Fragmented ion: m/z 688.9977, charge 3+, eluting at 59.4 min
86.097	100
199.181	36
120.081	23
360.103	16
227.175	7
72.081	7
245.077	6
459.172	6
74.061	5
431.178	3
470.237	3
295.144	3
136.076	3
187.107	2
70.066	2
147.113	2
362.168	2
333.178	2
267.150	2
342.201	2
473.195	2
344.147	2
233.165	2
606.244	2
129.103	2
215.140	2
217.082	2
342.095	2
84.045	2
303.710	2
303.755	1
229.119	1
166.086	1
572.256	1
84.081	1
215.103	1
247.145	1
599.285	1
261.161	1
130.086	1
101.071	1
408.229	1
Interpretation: LLDEDVFFLTGTDEHGEK
ID confidence: probable
PTMs: none | Formula: C92H137N21O33 | Calculated mass: 2063.9688 Da | Cleavages seen: 6 of 17 | Order not fixed by the main ion series: E4-D13, G16-E17
Annotated peaks:
ion	m/z
y1	147.11
y1^2+	74.06
y3	333.18
y4	470.24
y5	599.29
b2	227.18
b3	342.20
y1-H2O	129.10
y1-NH3	130.09
a2	199.18
internal DV-CO	187.11
internal DV	215.10
internal LT	215.14
internal TD	217.08
internal LD	229.12
internal FL-CO	233.17
internal DE	245.08
internal VF	247.15
internal FL	261.16
internal FF-CO	267.15
internal FF	295.14
internal DED-H2O	342.10
internal EDV	344.15
internal DED	360.10
internal FFL	408.23
internal DEDV	459.17
Imm-V	72.08
Imm-E-H2O	84.05
Imm-K-NH3	84.08
Imm-L/I	86.10
Imm-F	120.08

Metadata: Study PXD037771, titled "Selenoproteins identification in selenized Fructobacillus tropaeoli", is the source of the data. The sample was sourced from Fructobacillus tropaeoli. The study examines how the lactic acid bacterium Fructobacillus tropaeoli CRL 2034 makes selenoproteins. Cells were grown with 0 or 5 ppm selenium, and their cell-free extracts were separated by size-exclusion chromatography with selenium detection by ICP-MS. The main selenium peak was then digested and analysed by shotgun proteomics. Experimental condition: strain: CRL 2034; material: cell-free extract; medium: MRSf; time: 24 h growth; extract: size-exclusion chromatography selenium peak fraction, trypsin digest. Digested with trypsin. Measured on Q Exactive HF (HCD).